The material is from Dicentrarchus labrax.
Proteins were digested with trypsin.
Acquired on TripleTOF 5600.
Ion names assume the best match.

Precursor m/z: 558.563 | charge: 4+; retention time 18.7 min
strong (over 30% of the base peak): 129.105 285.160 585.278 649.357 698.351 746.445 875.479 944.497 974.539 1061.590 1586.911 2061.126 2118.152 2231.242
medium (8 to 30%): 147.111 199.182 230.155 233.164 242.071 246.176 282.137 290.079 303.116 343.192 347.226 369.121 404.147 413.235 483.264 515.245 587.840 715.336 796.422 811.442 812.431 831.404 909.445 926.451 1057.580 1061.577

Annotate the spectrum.
147.111 is y1; 246.176 is y2; 347.226 is y3; 746.445 is y7; 875.479 is y8; 974.539 is y9; 1061.590 is y10; 587.840 is y11²⁺; 1586.911 is y15; 2061.126 is y19; 2118.152 is y20; 285.160 is b3; 944.497 is b9; 1057.580 is b10; 2231.242 is parent; 303.116 is int. GNM

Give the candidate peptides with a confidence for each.
* IGNMTKPTTIISVEGDKVTVK (prob. 99%)

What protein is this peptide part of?
Cellular retinoic acid-binding protein 1 (A0A8C4EBW9), residues 91 to 111.